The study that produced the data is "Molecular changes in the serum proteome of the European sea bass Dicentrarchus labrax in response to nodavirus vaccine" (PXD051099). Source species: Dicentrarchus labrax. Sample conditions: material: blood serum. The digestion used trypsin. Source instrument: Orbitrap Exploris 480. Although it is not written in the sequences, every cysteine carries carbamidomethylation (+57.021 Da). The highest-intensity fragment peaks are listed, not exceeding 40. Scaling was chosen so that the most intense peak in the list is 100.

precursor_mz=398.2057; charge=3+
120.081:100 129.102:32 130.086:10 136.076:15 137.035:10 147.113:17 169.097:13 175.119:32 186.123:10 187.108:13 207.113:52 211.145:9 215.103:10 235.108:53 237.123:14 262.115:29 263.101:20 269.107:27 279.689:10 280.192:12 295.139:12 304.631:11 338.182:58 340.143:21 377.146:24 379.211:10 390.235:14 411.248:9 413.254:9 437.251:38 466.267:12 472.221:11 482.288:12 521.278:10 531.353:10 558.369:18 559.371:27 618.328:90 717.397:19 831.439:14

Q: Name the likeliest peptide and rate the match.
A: VDFNVPMKDK (99%)

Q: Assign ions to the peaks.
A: 120.08 = Imm-F; 618.33 = y5; 129.10 = y1-H2O; 377.15 = internal-DFN; 717.40 = y6; 147.11 = y1; 831.44 = y7; 390.24 = y3; 187.11 = a2; 472.22 = internal-PMKD; 130.09 = y1-NH3; 521.28 = y4; 215.10 = b2